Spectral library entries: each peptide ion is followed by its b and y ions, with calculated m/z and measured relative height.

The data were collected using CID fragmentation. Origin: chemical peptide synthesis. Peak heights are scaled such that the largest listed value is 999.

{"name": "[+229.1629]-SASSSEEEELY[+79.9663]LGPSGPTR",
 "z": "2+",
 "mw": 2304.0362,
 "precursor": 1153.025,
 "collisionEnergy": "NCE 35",
 "m_z": [671.35,430.24,1036.46,784.43,907.42,1278.59,1634.70,1521.62,778.38,1027.46,1165.51,614.33,1691.73,1140.54,562.30,475.27,649.34,1398.63,1743.75,388.24,1527.67,1830.78,1917.81,1988.85,915.89,994.93,1269.59,1656.72,373.22,517.27,959.41,872.38,1788.78,1932.83,635.30,699.82,828.86,1875.81,514.23,570.78],
 "height": [999,909,759,739,709,639,639,619,569,519,509,480,340,290,250,230,230,200,190,180,160,150,130,100,80,70,70,60,50,50,50,40,40,40,30,30,30,30,20,20],
 "ion": ["y7","y4","b8","y8","b7","b10","b12","b11","b6","y9","b9","y6","b13","y10","b4","b3","b5","y12","y15","b2","y13","y16","y17","y18","y16^2","y18^2","y11","y14","y3","y5","y17^2","y15^2","b14","b16","y11^2","y12^2","y14^2","b15","y9^2","y10^2"]}

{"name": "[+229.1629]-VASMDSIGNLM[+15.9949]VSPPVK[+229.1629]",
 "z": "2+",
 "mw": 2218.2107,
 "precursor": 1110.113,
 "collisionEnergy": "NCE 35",
 "m_z": [669.45,733.38,1486.85,756.48,1550.78,933.49,1217.64,1463.74,820.41,1286.73,1399.82,376.28,572.40,855.55,1364.68,990.51,1002.59,487.31,618.35,1843.95,400.28,475.34,1229.71,1601.88,1890.99],
 "height": [999,468,383,361,340,213,213,170,149,149,149,128,128,106,106,85,85,42,42,42,21,21,21,21,21],
 "ion": ["y4","b5","y12","y5","b13","b7","b10","b12","b6","y10","y11","y1","y3","y6","b11","b8","y7","b3","b4","b16","b2","y2","y9","y13","y16"]}

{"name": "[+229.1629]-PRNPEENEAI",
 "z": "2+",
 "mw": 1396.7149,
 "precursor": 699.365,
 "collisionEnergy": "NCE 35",
 "m_z": [633.82,598.30,533.78,476.76,597.37,412.23,952.50,823.46,1195.59,801.36,483.32,1066.55,1266.63,575.27],
 "height": [999,979,160,130,90,60,50,40,40,30,20,20,20,10],
 "ion": ["b9^2","b8^2","b7^2","b6^2","b3","b5^2","b6","b5","b8","y7","b2","b7","b9","y5"]}

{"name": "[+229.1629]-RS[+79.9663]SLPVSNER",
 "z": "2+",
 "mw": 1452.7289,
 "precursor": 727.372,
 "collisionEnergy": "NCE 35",
 "m_z": [701.36,386.27,753.39,1279.62,901.47,814.44,1068.47,505.24,640.30,949.51,418.20,553.27,1150.58,304.16,518.77,425.72,604.30,475.26,575.79,351.18,407.72,451.24,1036.54],
 "height": [999,340,340,340,320,250,190,180,170,160,90,80,70,50,50,30,30,20,20,10,10,10,10],
 "ion": ["y6","b1","b4","b9","y8","y7","y9","y4","b3","b6","y3","b2","b8","y2","b7^2","b5^2","y5","b6^2","b8^2","y6^2","y7^2","y8^2","b7"]}

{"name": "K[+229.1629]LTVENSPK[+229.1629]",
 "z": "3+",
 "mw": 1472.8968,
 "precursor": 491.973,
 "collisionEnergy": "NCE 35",
 "m_z": [473.33,471.35,501.30,502.28,457.78,400.76,237.17,376.28,671.47,800.51,560.36,572.40,674.40,402.23,336.24,280.68,337.71,451.76,914.55,549.82,1001.58,236.18,558.83],
 "height": [999,599,270,230,190,170,130,120,120,100,80,60,60,50,40,30,30,30,30,20,20,10,10],
 "ion": ["y2","b2","b7^2","y7^2","b6^2","b5^2","y2^2","y1","b4","b5","y3","b3","y4","y5^2","b4^2","y3^2","y4^2","y6^2","b6","b8^2","b7","b2^2","y8^2"]}

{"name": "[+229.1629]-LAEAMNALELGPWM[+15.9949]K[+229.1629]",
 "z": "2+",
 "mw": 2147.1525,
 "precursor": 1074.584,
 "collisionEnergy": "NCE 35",
 "m_z": [1285.70,1172.62,1043.58,930.49,863.46,1342.72,859.45,976.55,543.33,614.37,745.41,806.44,1105.59,1218.68,1403.76,1289.71,1605.83,343.25,376.28,414.29,1534.80,1625.86,1805.91,1734.88,1772.89],
 "height": [999,949,799,749,699,450,400,400,300,250,250,250,250,250,200,150,150,100,100,100,100,100,100,50,50],
 "ion": ["b10","b9","b8","b7","y5","b11","b6","y6","b3","b4","b5","y4","y7","y8","y10","y9","y12","b1","y1","b2","y11","b13","y14","y13","b14"]}

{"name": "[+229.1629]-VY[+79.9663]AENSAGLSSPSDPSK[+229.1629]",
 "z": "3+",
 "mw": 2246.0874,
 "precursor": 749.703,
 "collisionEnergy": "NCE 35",
 "m_z": [859.47,738.38,560.36,376.28,430.24,946.50,473.76,1033.54,675.39,602.32,1214.57,517.27,681.36,643.31,1101.48,1044.46,463.31,572.27,637.84,762.42,886.39,1301.60,329.24,573.81,772.35,973.42,959.94,1388.63,280.68,802.90,838.42,338.20,1203.64,1146.62,1274.68,1687.74],
 "height": [999,799,539,400,340,270,260,190,180,170,170,150,130,120,120,110,90,80,70,70,60,60,50,50,50,50,40,40,30,30,30,20,20,10,10,10],
 "ion": ["y6","y13^2","y3","y1","y6^2","y7","y7^2","y8","y4","y10^2","b9","y8^2","y12^2","b3","b8","b7","y2","b2","y11^2","y5","b5","b10","b1","y9^2","b4","b6","y16^2","b11","y3^2","y14^2","y15^2","y4^2","y10","y9","y11","b14"]}

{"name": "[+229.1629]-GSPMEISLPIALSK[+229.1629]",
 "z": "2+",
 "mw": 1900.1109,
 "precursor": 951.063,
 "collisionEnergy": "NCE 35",
 "m_z": [857.57,1044.56,731.36,1057.68,844.44,931.48,1527.90,1170.77,463.31,647.43,576.39,970.65,374.22,1254.70,1438.82,376.28,1325.73,602.32,1299.81,1525.85,760.51,1141.61,1614.93,287.19,1430.85,471.28],
 "height": [999,460,420,350,260,250,230,220,190,180,140,130,110,100,100,90,90,70,60,50,30,30,30,20,20,10],
 "ion": ["y6","b8","b5","y8","b6","b7","y12","y9","y2","y4","y3","y7","b2","b10","b12","y1","b11","b4","y10","b13","y5","b9","y13","b1","y11","b3"]}

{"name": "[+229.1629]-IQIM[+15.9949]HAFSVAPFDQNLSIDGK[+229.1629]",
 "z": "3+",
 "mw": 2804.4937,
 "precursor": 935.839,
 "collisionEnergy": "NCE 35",
 "m_z": [672.37,731.43,1462.77,748.44,543.80,1343.73,1029.54,767.41,851.94,973.00,548.32,636.85,433.30,915.97,861.52,470.27,434.75,587.32,661.41,1187.11,1103.63,1533.81,1073.05,471.31,376.28,794.43,1086.60,1129.60,1272.70,868.49,1218.65,488.29,860.46,584.40,816.94,1215.62,1111.56,1173.63,683.36,969.51,343.25,720.90,975.57,1232.13,1365.72,1632.88,431.27,1038.04,1702.88,1719.91,552.32,1168.10,1866.98],
 "height": [999,999,842,585,571,571,528,442,414,414,371,371,342,328,314,271,257,257,243,243,228,214,200,185,157,157,157,157,143,128,128,114,114,86,86,86,71,71,57,57,43,43,43,43,43,43,29,29,29,29,14,14,14],
 "ion": ["b10^2","b4","y11","y5","b7^2","b10","b16^2","y12^2","b13^2","b15^2","y3","b9^2","y2","b14^2","y6","b6^2","b5^2","b8^2","y4","b19^2","y8","y12","b17^2","b2","y1","b12^2","b7","b18^2","b9","b5","y9","y7^2","y14^2","b3","y13^2","b20^2","y18^2","b8","y10^2","y16^2","b1","b11^2","y7","y20^2","y10","y13","y6^2","y17^2","b13","y14","y8^2","y19^2","y15"]}